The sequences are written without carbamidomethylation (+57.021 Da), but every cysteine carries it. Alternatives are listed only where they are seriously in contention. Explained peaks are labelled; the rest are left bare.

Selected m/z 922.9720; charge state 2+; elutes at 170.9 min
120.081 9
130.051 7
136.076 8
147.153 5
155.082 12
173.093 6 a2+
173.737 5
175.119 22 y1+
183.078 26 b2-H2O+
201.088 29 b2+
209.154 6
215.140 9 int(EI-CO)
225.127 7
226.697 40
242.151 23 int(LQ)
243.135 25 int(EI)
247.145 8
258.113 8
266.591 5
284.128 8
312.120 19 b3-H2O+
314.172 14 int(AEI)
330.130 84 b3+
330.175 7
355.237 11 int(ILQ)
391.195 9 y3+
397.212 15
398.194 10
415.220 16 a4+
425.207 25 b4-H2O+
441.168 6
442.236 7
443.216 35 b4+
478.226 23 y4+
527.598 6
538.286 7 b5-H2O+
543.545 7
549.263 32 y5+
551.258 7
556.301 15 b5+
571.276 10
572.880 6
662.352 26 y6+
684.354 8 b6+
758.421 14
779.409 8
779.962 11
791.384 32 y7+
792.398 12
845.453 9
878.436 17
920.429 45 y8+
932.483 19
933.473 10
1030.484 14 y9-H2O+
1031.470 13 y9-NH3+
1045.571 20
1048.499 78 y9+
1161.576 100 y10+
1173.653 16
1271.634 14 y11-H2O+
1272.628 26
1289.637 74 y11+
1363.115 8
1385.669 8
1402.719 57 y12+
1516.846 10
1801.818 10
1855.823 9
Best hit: EAEILQLQEELASSER
Estimated probability: 90%
Formula: C77H129N21O31; Calculated monoisotopic mass: 1843.9163 Da; Mass error: +7.1 ppm; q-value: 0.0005; Protein match: Myosin-10 (MYH10, P35580); Precursor neutral mass: 1843.929 Da

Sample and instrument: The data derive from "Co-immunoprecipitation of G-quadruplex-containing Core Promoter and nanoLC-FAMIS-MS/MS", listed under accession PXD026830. The specimen is from Homo sapiens. Sample details: strain: HEK293T; material: nuclear extract; extract: pull-down with biotinylated G4-containing core promoter DNA; treatment: vehicle (DMSO). Protein digestion was performed with trypsin. Acquisition details: instrument Orbitrap Exploris 480, fragmentation HCD.